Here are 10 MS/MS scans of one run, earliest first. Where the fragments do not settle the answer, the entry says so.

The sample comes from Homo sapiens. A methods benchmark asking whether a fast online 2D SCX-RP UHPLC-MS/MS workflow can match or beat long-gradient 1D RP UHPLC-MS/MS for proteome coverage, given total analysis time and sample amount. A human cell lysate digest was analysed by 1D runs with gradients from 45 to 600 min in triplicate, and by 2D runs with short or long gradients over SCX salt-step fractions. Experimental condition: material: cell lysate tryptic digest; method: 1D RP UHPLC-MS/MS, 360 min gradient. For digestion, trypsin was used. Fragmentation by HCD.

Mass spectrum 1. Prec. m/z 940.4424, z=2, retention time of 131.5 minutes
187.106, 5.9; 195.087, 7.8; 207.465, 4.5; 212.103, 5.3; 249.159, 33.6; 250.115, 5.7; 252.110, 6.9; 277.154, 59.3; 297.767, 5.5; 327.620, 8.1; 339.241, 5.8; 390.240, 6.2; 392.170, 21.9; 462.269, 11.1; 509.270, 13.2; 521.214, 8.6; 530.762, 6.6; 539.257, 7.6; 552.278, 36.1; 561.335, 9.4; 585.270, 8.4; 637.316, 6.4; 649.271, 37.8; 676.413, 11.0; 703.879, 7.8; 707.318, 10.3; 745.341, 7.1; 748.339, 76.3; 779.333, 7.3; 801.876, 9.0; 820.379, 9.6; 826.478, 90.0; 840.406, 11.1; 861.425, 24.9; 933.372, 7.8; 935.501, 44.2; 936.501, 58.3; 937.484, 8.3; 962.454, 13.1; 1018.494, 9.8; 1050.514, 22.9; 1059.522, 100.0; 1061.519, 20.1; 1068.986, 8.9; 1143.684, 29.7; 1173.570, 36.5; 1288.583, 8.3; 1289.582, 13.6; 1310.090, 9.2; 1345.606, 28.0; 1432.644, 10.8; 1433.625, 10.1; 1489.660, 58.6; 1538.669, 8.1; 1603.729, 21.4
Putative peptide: YLIGSGDNPTIVQEGC[+57.0215]R via the M+1 peak
Posterior probability: 90%
Monoisotopic mass: 1877.8942 Da; Matched intensity: 52%; Measured neutral mass: 1878.870 Da (M+1 peak)
Fragment ions: 212.103 int NP, 249.159 a(2), 277.154 b(2), 390.240 b(3), 392.170 y(3), 521.214 y(4), 649.271 y(5), 745.341 y(14)++, 748.339 y(6), 801.876 y(15)++, 820.379 b(8), 861.425 y(7), 962.454 y(8), 1018.494 b(10), 1059.522 y(9), 1173.570 y(10), 1288.583 y(11), 1289.582 y(11) iso1, 1345.606 y(12), 1432.644 y(13), 1489.660 y(14)

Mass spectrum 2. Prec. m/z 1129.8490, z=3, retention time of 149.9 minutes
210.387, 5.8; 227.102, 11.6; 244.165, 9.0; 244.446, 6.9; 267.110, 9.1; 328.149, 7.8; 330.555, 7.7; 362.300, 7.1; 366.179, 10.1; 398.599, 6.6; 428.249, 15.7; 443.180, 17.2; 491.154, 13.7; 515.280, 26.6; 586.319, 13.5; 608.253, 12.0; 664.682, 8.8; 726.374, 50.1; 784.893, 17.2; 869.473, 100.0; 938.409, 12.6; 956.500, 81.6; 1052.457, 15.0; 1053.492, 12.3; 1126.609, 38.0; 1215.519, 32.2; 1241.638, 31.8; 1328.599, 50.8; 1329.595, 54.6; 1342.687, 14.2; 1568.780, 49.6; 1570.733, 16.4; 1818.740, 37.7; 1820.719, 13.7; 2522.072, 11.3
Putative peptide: HEVWGSNQNYIC[+57.0215]NTDPETDGLSPSVASPSPK via the M+1 peak
Posterior probability: 85%
Not ruled out: something else (15%)
Monoisotopic mass: 3385.5157 Da; Matched intensity: 81%; Measured neutral mass: 3386.525 Da (M+1 peak)
Fragment ions: 227.102 int PE, 244.165 y(2), 267.110 b(2), 328.149 int PET, 366.179 b(3), 428.249 y(4), 443.180 int TDPE, 491.154 int C[+57.0215]NTD, 515.280 y(5), 586.319 y(6), 784.893 y(16)++, 869.473 y(9), 938.409 b(8), 956.500 y(10), 1052.457 b(9), 1126.609 y(12), 1215.519 b(10), 1241.638 y(13), 1328.599 b(11), 1329.595 b(11) iso1, 1342.687 y(14), 1568.780 y(16), 1818.740 b(15)

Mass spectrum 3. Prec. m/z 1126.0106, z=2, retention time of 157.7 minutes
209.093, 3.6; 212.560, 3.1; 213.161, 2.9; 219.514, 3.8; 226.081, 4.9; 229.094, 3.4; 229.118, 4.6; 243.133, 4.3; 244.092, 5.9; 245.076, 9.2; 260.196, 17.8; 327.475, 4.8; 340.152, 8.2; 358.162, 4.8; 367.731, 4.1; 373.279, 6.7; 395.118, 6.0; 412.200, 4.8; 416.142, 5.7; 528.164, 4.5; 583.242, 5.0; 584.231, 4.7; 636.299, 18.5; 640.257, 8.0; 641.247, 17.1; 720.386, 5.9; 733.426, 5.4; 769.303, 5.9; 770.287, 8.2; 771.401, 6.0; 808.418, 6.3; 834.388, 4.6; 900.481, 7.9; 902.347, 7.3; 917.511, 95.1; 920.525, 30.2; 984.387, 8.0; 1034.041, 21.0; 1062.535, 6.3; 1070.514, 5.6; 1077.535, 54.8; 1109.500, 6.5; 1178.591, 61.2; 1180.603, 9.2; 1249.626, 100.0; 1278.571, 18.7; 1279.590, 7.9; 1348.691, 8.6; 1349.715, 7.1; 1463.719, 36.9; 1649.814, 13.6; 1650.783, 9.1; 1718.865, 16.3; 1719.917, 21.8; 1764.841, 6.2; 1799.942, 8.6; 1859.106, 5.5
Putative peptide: EDLENGEDVATC[+57.0215]PSC[+57.0215]SLIIK via the M+1 peak
Posterior probability: 65%
Not ruled out: EDLEN[+0.9840]GEDVATC[+57.0215]PSC[+57.0215]SLIIK (25%)
The 1 Da shift has two readings: isotope or deamidation.
Measured neutral mass: 2250.007 Da (M+1 peak)
Fragment ions (top candidate): 226.081 int EN-H2O, 229.118 int DL, 243.133 int LE, 244.092 int EN, 245.076 b(2), 260.196 y(2), 340.152 b(3)-H2O, 358.162 b(3), 373.279 y(3), 416.142 int NGED, 583.242 b(5)-H2O, 640.257 b(6)-H2O, 641.247 b(6)-NH3, 733.426 y(6), 769.303 b(7)-H2O, 770.287 b(7)-NH3, 900.481 y(8)-NH3, 902.347 b(8), 917.511 y(8), 984.387 b(9)-NH3, 1077.535 y(9), 1178.591 y(10), 1249.626 y(11), 1348.691 y(12), 1463.719 y(13)

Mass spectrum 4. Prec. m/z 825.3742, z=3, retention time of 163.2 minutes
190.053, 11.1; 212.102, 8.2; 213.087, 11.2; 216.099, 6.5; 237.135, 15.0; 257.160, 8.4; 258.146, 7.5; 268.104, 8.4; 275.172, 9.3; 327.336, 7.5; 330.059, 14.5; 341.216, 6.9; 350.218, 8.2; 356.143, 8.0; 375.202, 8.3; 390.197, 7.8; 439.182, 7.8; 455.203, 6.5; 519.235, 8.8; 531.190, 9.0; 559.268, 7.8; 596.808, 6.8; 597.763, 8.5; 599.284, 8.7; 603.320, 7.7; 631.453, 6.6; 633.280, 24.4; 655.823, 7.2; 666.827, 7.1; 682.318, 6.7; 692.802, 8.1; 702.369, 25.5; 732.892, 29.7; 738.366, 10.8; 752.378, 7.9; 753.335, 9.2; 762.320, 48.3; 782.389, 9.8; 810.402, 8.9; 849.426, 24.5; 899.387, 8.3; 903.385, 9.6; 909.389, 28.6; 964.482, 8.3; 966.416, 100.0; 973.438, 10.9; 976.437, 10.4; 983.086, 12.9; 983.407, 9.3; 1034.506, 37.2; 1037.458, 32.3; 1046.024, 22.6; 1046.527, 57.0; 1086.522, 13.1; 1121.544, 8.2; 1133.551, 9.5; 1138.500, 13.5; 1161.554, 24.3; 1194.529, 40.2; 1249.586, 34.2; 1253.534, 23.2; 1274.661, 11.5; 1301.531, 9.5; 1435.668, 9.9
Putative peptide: KWTGTQFGQWDTAGFENEDQK via the M+1 peak
Posterior probability: 90%
Monoisotopic mass: 2472.0982 Da; Matched intensity: 41%; Measured neutral mass: 2473.101 Da (M+1 peak)
Fragment ions: 257.160 y(2)-H2O, 258.146 y(2)-NH3, 275.172 y(2), 390.197 y(3), 455.203 y(7)++, 519.235 y(4), 633.280 y(5), 702.369 b(6), 762.320 y(6), 849.426 b(7), 909.389 y(7), 966.416 y(8), 1034.506 b(9), 1037.458 y(9), 1138.500 y(10), 1253.534 y(11)

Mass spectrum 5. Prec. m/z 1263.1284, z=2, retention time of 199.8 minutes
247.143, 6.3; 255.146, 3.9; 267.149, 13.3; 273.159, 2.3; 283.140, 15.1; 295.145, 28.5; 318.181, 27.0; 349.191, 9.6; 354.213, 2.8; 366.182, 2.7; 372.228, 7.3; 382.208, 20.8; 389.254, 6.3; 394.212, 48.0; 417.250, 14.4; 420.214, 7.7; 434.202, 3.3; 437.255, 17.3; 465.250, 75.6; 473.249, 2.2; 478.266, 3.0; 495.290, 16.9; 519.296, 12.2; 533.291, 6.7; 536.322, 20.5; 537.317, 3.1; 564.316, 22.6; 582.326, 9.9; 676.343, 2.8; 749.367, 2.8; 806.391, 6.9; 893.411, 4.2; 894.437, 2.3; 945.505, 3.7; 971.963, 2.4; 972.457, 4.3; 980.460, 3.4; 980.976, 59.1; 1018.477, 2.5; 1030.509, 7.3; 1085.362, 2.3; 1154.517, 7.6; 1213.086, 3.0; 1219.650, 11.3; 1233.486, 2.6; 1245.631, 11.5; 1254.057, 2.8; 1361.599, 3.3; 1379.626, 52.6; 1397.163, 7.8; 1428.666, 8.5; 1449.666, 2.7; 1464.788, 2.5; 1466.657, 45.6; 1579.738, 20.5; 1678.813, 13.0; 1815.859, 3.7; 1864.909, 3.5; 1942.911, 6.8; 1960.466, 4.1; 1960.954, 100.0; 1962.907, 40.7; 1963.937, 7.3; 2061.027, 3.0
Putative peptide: FFVAVPGQVISPQSSSSGTDLTGDK via the M+1 peak
Posterior probability: 90%
Monoisotopic mass: 2523.2493 Da; Matched intensity: 79%; Measured neutral mass: 2524.242 Da (M+1 peak)
Fragment ions: 247.143 int FV, 267.149 a(2), 283.140 int PGQ, 295.145 b(2), 318.181 int FVA, 382.208 int VPGQ, 394.212 b(3), 417.250 int FVAV, 420.214 y(4), 437.255 a(4), 465.250 b(4), 495.290 int PGQVI, 533.291 y(5), 536.322 a(5), 564.316 b(5), 582.326 int PGQVIS, 749.367 y(7), 806.391 y(8), 893.411 y(9), 945.505 b(9), 971.963 y(20)-H2O++, 972.457 y(20)-NH3++, 980.460 y(10), 980.976 y(20)++, 1030.509 y(21)++, 1154.517 y(12), 1361.599 y(14)-H2O, 1379.626 y(14), 1466.657 y(15), 1579.738 y(16), 1678.813 y(17), 1942.911 y(20)-H2O, 1960.954 y(20)

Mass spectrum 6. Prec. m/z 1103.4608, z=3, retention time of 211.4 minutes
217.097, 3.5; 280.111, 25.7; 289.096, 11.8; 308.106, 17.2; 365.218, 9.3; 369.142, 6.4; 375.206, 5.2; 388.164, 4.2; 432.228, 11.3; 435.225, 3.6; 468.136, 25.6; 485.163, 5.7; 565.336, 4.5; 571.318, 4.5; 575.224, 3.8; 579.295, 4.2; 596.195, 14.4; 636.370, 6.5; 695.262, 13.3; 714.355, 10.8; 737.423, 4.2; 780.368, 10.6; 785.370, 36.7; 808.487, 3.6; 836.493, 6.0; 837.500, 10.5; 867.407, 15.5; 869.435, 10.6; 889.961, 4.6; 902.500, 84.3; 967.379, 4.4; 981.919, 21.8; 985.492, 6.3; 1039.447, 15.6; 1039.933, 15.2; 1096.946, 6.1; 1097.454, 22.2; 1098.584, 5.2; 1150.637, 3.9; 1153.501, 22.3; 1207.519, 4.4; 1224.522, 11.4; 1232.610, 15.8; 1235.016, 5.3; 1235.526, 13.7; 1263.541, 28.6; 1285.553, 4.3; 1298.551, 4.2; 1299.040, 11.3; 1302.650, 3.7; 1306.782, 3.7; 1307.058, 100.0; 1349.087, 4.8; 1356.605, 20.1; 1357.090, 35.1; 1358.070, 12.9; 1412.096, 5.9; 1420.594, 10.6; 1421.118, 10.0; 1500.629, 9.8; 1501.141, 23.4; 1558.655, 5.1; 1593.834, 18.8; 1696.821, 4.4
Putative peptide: C[+57.0215]FC[+57.0215]QVSGYLDDC[+57.0215]TC[+57.0215]DVETIDRFNNYR via the M+1 peak
Posterior probability: 90%
Monoisotopic mass: 3306.3475 Da; Matched intensity: 50%; Measured neutral mass: 3307.361 Da (M+1 peak)
Fragment ions: 280.111 a(2), 289.096 int C[+57.0215]Q, 308.106 b(2), 388.164 int C[+57.0215]QV, 435.225 y(6)++, 468.136 b(3), 596.195 b(4), 695.262 b(5), 869.435 y(6), 981.919 y(15)++, 1039.447 y(16)++, 1096.946 y(17)++, 1097.454 precursor-NH3+++, 1153.501 y(18)++, 1235.016 y(19)++, 1235.526 y(19)++ iso1, 1263.541 y(20)++, 1298.551 y(21)-NH3++, 1307.058 y(21)++, 1356.605 y(22)++, 1412.096 y(23)-NH3++, 1420.594 y(23)++, 1500.629 y(24)++, 1501.141 y(24)++ iso1

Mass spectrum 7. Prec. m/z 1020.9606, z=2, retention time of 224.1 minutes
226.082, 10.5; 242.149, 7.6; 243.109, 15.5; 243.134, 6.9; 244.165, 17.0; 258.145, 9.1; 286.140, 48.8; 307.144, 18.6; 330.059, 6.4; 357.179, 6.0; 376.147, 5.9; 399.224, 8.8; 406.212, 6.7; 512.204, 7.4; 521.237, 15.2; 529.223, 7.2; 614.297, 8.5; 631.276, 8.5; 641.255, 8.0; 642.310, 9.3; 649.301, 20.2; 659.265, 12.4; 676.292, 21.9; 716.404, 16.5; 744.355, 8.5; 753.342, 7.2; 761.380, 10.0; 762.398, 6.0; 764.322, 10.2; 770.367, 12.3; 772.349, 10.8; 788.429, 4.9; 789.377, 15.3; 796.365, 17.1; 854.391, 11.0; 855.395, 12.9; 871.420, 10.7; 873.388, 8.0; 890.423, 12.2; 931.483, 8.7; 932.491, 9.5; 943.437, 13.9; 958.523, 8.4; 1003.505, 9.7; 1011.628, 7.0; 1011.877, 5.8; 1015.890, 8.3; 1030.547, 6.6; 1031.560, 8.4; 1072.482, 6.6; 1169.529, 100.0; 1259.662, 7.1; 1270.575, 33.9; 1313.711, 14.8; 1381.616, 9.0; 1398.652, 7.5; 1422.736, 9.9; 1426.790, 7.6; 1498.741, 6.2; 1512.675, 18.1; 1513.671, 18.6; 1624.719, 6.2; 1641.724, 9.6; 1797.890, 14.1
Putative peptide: DGLLENQTPEFFQDVC[+57.0215]K via the M+1 peak
Posterior probability: 90%
Monoisotopic mass: 2038.9306 Da; Matched intensity: 58%; Measured neutral mass: 2039.907 Da (M+1 peak)
Fragment ions: 243.109 int NQ, 243.134 int LE, 258.145 a(3), 286.140 b(3), 307.144 y(2), 357.179 int LEN, 399.224 b(4), 406.212 y(3), 521.237 y(4), 642.310 b(6), 649.301 y(5), 753.342 b(7)-NH3, 764.322 int PEFFQD, 770.367 b(7), 796.365 y(6), 854.391 b(8)-NH3, 855.395 b(8)-NH3 iso1, 871.420 b(8), 943.437 y(7), 1072.482 y(8), 1169.529 y(9), 1270.575 y(10), 1381.616 y(11)-NH3, 1398.652 y(11), 1512.675 y(12), 1513.671 y(12) iso1, 1624.719 y(13)-NH3, 1641.724 y(13)

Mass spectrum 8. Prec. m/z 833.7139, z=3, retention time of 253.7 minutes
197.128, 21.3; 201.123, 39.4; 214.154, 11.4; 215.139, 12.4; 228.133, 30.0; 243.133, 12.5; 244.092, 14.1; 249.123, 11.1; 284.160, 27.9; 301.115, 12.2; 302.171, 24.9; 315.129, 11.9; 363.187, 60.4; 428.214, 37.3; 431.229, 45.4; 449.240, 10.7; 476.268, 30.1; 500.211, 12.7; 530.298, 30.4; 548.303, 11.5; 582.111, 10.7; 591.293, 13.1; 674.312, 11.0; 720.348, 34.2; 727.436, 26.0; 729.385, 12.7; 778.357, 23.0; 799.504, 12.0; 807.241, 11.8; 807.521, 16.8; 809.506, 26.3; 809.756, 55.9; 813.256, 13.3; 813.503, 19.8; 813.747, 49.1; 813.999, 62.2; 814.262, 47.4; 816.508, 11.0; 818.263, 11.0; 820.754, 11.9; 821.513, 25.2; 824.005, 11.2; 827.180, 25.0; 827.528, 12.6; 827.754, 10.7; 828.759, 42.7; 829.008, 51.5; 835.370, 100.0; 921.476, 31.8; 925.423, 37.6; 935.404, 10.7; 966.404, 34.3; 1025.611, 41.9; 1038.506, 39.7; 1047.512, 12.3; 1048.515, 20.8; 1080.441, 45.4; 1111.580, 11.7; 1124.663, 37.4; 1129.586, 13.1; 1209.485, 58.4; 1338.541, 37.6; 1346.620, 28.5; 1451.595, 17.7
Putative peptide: SLTFVQAGQDLEENMDEDISEK via the M+1 peak
Posterior probability: 90%
Monoisotopic mass: 2497.1166 Da; Matched intensity: 40%; Measured neutral mass: 2498.120 Da (M+1 peak)
Fragment ions: 201.123 b(2), 284.160 b(3)-H2O, 301.115 int GQD, 302.171 b(3), 363.187 y(3), 431.229 b(4)-H2O, 449.240 b(4), 476.268 y(4), 530.298 b(5)-H2O, 548.303 b(5), 591.293 y(5), 720.348 y(6), 729.385 b(7)-H2O, 835.370 y(7), 966.404 y(8), 1047.512 b(10), 1048.515 b(10) iso1, 1080.441 y(9), 1209.485 y(10), 1338.541 y(11), 1451.595 y(12)

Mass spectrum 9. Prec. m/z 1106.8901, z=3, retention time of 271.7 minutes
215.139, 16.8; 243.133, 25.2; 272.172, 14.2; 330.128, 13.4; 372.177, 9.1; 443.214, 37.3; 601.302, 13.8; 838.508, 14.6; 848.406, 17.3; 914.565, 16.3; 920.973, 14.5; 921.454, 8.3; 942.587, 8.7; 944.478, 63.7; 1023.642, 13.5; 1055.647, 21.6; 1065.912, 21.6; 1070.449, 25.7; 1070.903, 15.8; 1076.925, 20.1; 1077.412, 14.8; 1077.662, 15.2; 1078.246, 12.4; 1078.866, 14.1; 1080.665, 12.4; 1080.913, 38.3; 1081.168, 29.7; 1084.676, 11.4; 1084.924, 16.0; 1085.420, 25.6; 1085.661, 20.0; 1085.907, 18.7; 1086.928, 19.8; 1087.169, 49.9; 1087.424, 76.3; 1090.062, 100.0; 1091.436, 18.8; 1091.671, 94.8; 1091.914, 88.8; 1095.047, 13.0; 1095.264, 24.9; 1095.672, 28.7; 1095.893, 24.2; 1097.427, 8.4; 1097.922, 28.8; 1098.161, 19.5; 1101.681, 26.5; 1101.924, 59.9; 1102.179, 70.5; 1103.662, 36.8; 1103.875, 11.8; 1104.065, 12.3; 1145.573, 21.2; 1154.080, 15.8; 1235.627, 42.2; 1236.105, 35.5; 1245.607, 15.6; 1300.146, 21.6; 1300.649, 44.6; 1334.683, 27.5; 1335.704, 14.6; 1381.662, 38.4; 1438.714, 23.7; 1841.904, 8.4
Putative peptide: LEEALYEYQPLQIETYGPHVPELEMLGR via the M+1 peak
Posterior probability: 90%
Monoisotopic mass: 3316.6326 Da; Matched intensity: 31%; Measured neutral mass: 3317.648 Da (M+1 peak)
Fragment ions: 215.139 a(2), 243.133 b(2), 330.128 int EEA, 372.177 b(3), 443.214 b(4), 848.406 b(7), 920.973 y(16)++, 944.478 y(8), 1090.062 y(19)++, 1145.573 y(20)-NH3++, 1154.080 y(20)++, 1235.627 y(21)++, 1236.105 b(21)++, 1300.146 y(22)++, 1300.649 b(22)++, 1334.683 y(12), 1381.662 y(23)++

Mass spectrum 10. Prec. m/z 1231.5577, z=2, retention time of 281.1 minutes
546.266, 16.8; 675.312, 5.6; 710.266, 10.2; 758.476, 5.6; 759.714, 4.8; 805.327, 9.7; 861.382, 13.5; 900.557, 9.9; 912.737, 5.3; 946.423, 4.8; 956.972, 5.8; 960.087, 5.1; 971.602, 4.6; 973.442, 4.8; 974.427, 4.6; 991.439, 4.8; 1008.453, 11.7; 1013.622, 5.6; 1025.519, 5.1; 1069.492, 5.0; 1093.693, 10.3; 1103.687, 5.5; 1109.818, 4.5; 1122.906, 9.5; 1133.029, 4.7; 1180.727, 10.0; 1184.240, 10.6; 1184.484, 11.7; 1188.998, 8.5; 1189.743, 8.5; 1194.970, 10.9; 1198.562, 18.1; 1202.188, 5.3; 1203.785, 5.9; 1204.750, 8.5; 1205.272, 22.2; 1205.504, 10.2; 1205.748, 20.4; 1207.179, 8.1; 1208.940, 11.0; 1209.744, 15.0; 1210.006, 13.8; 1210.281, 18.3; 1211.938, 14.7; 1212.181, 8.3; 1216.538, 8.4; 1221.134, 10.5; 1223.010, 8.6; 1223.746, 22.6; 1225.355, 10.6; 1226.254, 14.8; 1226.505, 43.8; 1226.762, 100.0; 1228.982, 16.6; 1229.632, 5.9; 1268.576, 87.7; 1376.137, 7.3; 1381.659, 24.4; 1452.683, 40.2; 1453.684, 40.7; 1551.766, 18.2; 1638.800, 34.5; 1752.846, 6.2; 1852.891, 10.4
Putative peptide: YSNEDTLSVALPYFWEHFDK via the M+1 peak
Posterior probability: 90%
Monoisotopic mass: 2460.1274 Da; Matched intensity: 34%; Measured neutral mass: 2461.101 Da (M+1 peak)
Fragment ions: 546.266 y(4), 675.312 y(5), 710.266 b(6), 805.327 b(7)-H2O, 861.382 y(6), 991.439 b(9)-H2O, 1008.453 y(7), 1268.576 y(9), 1381.659 y(10), 1452.683 y(11), 1453.684 b(13), 1551.766 y(12), 1638.800 y(13)